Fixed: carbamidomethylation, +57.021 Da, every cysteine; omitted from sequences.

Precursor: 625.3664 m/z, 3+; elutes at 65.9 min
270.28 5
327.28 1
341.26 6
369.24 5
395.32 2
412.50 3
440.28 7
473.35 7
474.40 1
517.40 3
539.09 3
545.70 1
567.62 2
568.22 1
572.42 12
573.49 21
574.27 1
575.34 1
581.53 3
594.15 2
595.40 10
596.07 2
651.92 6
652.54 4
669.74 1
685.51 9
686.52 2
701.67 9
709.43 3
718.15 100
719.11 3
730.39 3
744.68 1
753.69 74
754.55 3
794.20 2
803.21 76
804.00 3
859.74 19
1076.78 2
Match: GVIVAPRPDGNILVGPTAK
Conf.: high
Other possibilities: none found
Error: -0.6 ppm
Bonds covered: 8 of 18
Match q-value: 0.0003
From protein: Glycerol-3-phosphate dehydrogenase (glpD, Q5ZZV1)
Protein's organism: Mesomycoplasma hyopneumoniae
Observed mass: 1873.077 Da
Fragment annotation:
270.28 5 b3+
327.28 1 none
341.26 6 none
369.24 5 b4+
395.32 2 none
412.50 3 none
440.28 7 b5+
473.35 7 y5+
474.40 1 y5+ M+1
517.40 3 none
539.09 3 b11++
545.70 1 none
567.62 2 none
568.22 1 none
572.42 12 y6+
573.49 21 y17+++
574.27 1 none
575.34 1 none
581.53 3 none
594.15 2 none
595.40 10 b12++
596.07 2 none
651.92 6 b13++
652.54 4 none
669.74 1 none
685.51 9 y7+
686.52 2 y7+ M+1
701.67 9 b14++
709.43 3 none
718.15 100 y14++
719.11 3 none
730.39 3 none
744.68 1 none
753.69 74 y15++
754.55 3 none
794.20 2 y16-H2O++
803.21 76 y16++
804.00 3 none
859.74 19 y17++
1076.78 2 none

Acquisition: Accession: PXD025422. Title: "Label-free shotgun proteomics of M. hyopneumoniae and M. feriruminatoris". The study covers Mesomycoplasma hyopneumoniae 232 and Mycoplasma feriruminatoris. The sample: strain: 232; material: cells; medium: Hayflick medium without glucose with 0.5% sodium pyruvate; time: 48 h growth. Proteolytic enzyme: trypsin. MS/MS on LTQ Orbitrap Velos, fragmentation by CID. MS2 resolution: low (0.5 m/z tolerance).